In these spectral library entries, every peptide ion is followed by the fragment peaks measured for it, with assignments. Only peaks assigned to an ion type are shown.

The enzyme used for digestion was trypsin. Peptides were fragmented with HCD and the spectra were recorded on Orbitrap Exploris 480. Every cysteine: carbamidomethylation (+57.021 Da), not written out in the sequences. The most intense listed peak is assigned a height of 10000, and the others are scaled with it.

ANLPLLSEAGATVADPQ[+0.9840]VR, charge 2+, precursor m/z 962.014
169.061 | 661 <b2-NH3>
175.119 | 1027 <y1>
183.149 | 1896 <internal LP-CO>
186.087 | 3745 <b2>
199.107 | 689 <internal PQ[+0.9840]-CO>
201.123 | 659 <internal LS>
211.144 | 2986 <internal LP>
227.103 | 1843 <internal PQ[+0.9840]>
229.117 | 388 <internal Q[+0.9840]V>
270.107 | 416 <internal SEA-H2O>
274.187 | 1426 <y2>
286.140 | 691 <internal VAD>
288.118 | 479 <internal SEA>
299.171 | 1052 <b3>
324.228 | 1512 <internal LPL>
342.129 | 6455 <internal DPQ[+0.9840]>
396.223 | 629 <b4>
411.261 | 406 <internal PLLS>
481.312 | 300 <a5>
483.255 | 493 <y4-NH3>
492.285 | 555 <b5-NH3>
500.283 | 10000 <y4>
509.308 | 825 <b5>
540.302 | 329 <internal PLLSE>
594.399 | 410 <a6>
611.341 | 417 <internal PLLSEA>
615.311 | 520 <y5>
622.393 | 596 <b6>
686.348 | 1055 <y6>
785.424 | 629 <y7>
812.933 | 413 <y16^2>
813.440 | 544 <y16^2 iso1>
886.464 | 1354 <y8>
957.500 | 833 <y9>
1014.521 | 3364 <y10>
1085.559 | 2686 <y11>
1214.605 | 1592 <y12>
1283.617 | 306 <y13-H2O>
1301.633 | 4424 <y13>
1414.721 | 1819 <y14>
1527.807 | 584 <y15>
1624.864 | 1631 <y16>
Conf.: high